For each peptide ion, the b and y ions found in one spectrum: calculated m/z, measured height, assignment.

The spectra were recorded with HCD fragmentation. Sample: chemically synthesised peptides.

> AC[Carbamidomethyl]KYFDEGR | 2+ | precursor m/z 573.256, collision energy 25
{175.119, 12} "y1"|{232.075, 37} "b2"|{232.140, 11} "y2"|{360.170, 13} "b3"|{361.183, 34} "y3"
{457.722, 54} "y7^2+"|{476.210, 11} "y4"|{523.233, 17} "b4"|{537.737, 32} "y8^2+"|{623.278, 40} "y5"
{670.302, 6} "b5"|{785.329, 15} "b6"|{786.342, 100} "y6"|{914.437, 49} "y7"

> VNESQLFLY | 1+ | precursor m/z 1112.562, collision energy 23
{214.119, 1} "b2"|{295.165, 2} "y2"|{343.161, 5} "b3"|{430.193, 3} "b4"|{442.234, 2} "y3"
{555.318, 3} "y4"|{558.252, 25} "b5"|{671.336, 73} "b6"|{683.376, 8} "y5"|{770.408, 4} "y6"
{818.404, 98} "b7"|{899.451, 2} "y7"|{931.488, 100} "b8"

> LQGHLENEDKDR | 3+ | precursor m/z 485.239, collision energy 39
{175.119, 100} "y1"|{209.624, 7} "y3^2+"|{242.150, 14} "b2"|{267.138, 8} "y4^2+"|{290.146, 36} "y2"
{388.680, 3} "y6^2+"|{418.241, 87} "y3"|{436.230, 8} "b4"|{509.744, 3} "y8^2+"|{533.268, 50} "y4"
{578.273, 22} "y9^2+"|{606.784, 12} "y10^2+"|{662.310, 41} "y5"|{776.353, 55} "y6"|{905.396, 69} "y7"
{1018.480, 72} "y8"

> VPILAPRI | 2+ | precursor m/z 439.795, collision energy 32
{197.128, 12} "b2"|{310.213, 2} "b3"|{385.256, 8} "y3"|{390.261, 28} "y7^2+"|{423.297, 1} "b4"
{456.293, 33} "y4"|{569.377, 100} "y5"|{682.461, 46} "y6"|{779.514, 17} "y7"

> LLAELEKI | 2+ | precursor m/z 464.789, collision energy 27
{132.102, 14} "y1"|{227.175, 35} "b2"|{260.197, 15} "y2"|{298.213, 5} "b3"|{389.239, 7} "y3"
{399.242, 2} "b7^2+"|{427.255, 3} "b4"|{502.324, 12} "y4"|{631.366, 12} "y5"|{702.403, 100} "y6"
{797.477, 4} "b7"|{815.487, 26} "y7"

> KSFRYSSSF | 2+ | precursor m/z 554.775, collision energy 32
{166.086, 69} "y1"|{216.134, 4} "b2"|{253.118, 38} "y2"|{340.150, 3} "y3"|{363.203, 1} "b3"
{385.203, 5} "b6^2+"|{428.719, 10} "b7^2+"|{472.235, 21} "b8^2+"|{519.304, 6} "b4"|{590.246, 1} "y5"
{682.367, 3} "b5"|{746.347, 8} "y6"|{769.399, 6} "b6"|{856.431, 10} "b7"|{893.415, 28} "y7"
{943.463, 12} "b8"|{980.447, 100} "y8"

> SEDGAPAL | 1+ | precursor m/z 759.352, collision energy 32
{203.139, 8} "y2"|{217.082, 4} "b2"|{300.192, 100} "y3"|{332.109, 4} "b3"|{371.229, 4} "y4"
{389.130, 3} "b4"|{460.167, 5} "b5"

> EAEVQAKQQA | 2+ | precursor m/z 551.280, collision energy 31
{201.087, 100} "b2"|{330.130, 87} "b3"|{474.267, 39} "y4"|{545.304, 54} "y5"|{673.363, 64} "y6"
{772.431, 39} "y7"

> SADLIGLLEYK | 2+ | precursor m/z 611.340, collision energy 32
{147.113, 6} "y1"|{159.076, 25} "b2"|{274.103, 95} "b3"|{310.176, 26} "y2"|{387.187, 34} "b4"
{439.219, 13} "y3"|{500.271, 4} "b5"|{552.303, 14} "y4"|{557.293, 2} "b6"|{665.387, 8} "y5"
{670.377, 1} "b7"|{722.408, 100} "y6"|{835.492, 55} "y7"|{948.576, 14} "y8"|{1063.603, 27} "y9"

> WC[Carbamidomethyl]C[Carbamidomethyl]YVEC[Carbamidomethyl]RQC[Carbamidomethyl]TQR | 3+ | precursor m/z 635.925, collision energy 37
{175.119, 57} "y1"|{303.178, 7} "y2"|{347.117, 7} "b2"|{404.225, 7} "y3"|{504.727, 61} "y7^2+"
{564.256, 9} "y4"|{569.248, 33} "y8^2+"|{618.782, 48} "y9^2+"|{692.314, 19} "y5"|{700.314, 49} "y10^2+"
{780.329, 93} "y11^2+"|{860.345, 100} "y12^2+"

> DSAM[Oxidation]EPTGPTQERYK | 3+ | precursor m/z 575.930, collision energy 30
{147.113, 2} "y1"|{203.066, 12} "b2"|{233.642, 1} "y3^2+"|{274.103, 7} "b3"|{310.176, 2} "y2"
{421.139, 8} "b4"|{461.243, 6} "y7^2+"|{466.277, 3} "y3"|{489.754, 12} "y8^2+"|{540.278, 9} "y9^2+"
{550.181, 3} "b5"|{588.804, 100} "y10^2+"|{595.320, 4} "y4"|{653.325, 31} "y11^2+"|{723.378, 4} "y5"
{726.843, 33} "y12^2+"|{762.362, 21} "y13^2+"|{824.426, 3} "y6"|{921.479, 4} "y7"|{978.500, 6} "y8"
{1079.548, 2} "y9"|{1176.601, 4} "y10"

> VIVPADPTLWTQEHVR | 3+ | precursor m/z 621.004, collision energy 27
{175.119, 3} "y1"|{213.160, 76} "b2"|{274.187, 2} "y2"|{312.228, 11} "b3"|{385.201, 1} "y6^2+"
{411.246, 4} "y3"|{478.241, 2} "y7^2+"|{540.289, 3} "y4"|{633.833, 28} "y10^2+"|{668.347, 5} "y5"
{691.347, 13} "y11^2+"|{726.865, 8} "y12^2+"|{769.395, 12} "y6"|{775.392, 100} "y13^2+"|{824.926, 33} "y14^2+"
{955.474, 14} "y7"|{1068.558, 3} "y8"|{1169.606, 1} "y9"|{1266.659, 10} "y10"|{1381.686, 1} "y11"
{1452.723, 1} "y12"

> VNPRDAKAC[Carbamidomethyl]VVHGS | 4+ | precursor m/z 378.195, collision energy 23
{163.071, 3} "y2"|{214.119, 6} "b2"|{300.130, 2} "y3"|{365.171, 1} "y7^2+"|{399.199, 2} "y4"
{404.217, 2} "b11^3+"|{432.887, 100} "y12^3+"|{464.737, 8} "y9^2+"|{470.902, 80} "y13^3+"|{498.267, 2} "y5"
{556.287, 3} "b10^2+"|{658.298, 2} "y6"|{729.335, 2} "y7"